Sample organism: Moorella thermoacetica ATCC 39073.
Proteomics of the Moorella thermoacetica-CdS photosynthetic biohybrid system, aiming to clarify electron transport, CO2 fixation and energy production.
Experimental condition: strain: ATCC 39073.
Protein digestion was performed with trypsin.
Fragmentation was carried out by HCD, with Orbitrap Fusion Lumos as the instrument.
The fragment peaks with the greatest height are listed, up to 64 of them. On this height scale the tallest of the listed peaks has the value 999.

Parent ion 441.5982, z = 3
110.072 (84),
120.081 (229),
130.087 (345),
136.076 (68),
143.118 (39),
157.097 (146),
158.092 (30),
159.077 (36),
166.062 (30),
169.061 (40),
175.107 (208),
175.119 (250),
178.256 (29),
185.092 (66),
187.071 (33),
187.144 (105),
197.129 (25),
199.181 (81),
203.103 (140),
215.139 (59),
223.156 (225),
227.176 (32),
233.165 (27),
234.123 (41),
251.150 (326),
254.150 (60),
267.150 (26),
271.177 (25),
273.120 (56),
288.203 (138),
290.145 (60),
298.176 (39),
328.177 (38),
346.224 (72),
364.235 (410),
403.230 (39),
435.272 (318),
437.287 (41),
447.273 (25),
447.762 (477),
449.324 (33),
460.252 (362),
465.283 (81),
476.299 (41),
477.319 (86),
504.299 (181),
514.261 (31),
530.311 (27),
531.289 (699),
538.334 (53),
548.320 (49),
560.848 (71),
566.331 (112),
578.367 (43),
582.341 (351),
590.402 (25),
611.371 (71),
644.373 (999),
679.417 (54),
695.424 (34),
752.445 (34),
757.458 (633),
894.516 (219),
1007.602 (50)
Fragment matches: y1 +R = 175.12, y2 +D = 290.15, y3 +I = 403.23, y4 +G = 460.25, y5 +A = 531.29, y6 +L = 644.37, y7 +I = 757.46, y8 +H = 894.52, y8++ = 447.76, y9 +L = 1007.60, y9++ = 504.30, y10++ +L = 560.85, y11++ +T = 611.37, b2 +TT = 203.10, b5 +LLH = 566.33, b6 +I = 679.42, y1-NH3 = 158.09, y2-NH3 = 273.12, y5-NH3 = 514.26, b2-H2O = 185.09, b3-H2O = 298.18, b5-H2O = 548.32, a2 = 175.11, a5 = 538.33, int(TL-CO) = 187.14, int(TL-H2O) = 197.13, int(LL-CO) = 199.18, int(TL) = 215.14, int(LH-CO) = 223.16, int(LL) = 227.18, int(LH) = 251.15, int(LLH) = 364.24, int(TLLH) = 465.28, int(LLHI) = 477.32, H immonium = 110.07
Putative IDs:
  TTLLHILAGIDR [50%]
  TTLLHIIAGIDR [50%]
I/L variants: identical fragment masses.
Looks chimeric with: EGIFFLR/2 at m/z 441.25, with b2 = 187.07, y2 = 288.20, y3 = 435.27, y4 = 582.34, y5 = 695.42, y6 = 752.45